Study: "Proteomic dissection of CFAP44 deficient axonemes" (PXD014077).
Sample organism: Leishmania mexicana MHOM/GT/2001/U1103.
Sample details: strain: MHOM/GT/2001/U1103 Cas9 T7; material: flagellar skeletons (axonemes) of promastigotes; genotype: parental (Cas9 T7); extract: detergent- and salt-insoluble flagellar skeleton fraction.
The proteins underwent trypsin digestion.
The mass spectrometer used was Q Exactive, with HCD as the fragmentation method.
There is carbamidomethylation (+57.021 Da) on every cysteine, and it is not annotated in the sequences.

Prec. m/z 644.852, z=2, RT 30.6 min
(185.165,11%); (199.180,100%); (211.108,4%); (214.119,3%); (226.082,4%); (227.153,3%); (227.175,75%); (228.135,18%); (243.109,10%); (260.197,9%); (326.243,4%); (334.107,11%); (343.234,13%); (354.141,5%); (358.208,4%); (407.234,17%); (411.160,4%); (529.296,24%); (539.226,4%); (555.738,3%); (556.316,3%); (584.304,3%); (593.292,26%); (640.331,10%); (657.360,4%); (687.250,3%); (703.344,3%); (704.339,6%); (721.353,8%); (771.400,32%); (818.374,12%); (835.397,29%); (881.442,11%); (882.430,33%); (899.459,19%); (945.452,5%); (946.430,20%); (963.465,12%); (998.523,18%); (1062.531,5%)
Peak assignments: 260.197: y2+ +IK | 407.234: y3+ +M(ox) | 593.292: y5+ +GE | 721.353: y6+ +Q | 835.397: y7+ +N | 963.465: y8+ +Q | 1062.531: y9+ +V | 227.175: b2+ +LL | 326.243: b3+ +V | 343.234: y3-CH4SO+ | 529.296: y5-CH4SO+ | 657.360: y6-CH4SO+ | 703.344: y6-H2O+ | 704.339: y6-NH3+ | 771.400: y7-CH4SO+ | 818.374: y7-NH3+ | 899.459: y8-CH4SO+ | 945.452: y8-H2O+ | 946.430: y8-NH3+ | 998.523: y9-CH4SO+ | 199.180: a2+ | 228.135: internal-VQ | 243.109: internal-QN | 334.107: internal-GEM(ox)
Candidate sequences:
* LLVQNQGEM(ox)IK 99%
PTMs: oxidation on M9
Chemical formula: C55H97N15O18S
Residues the ladder does not order: G7-E8, I10-K11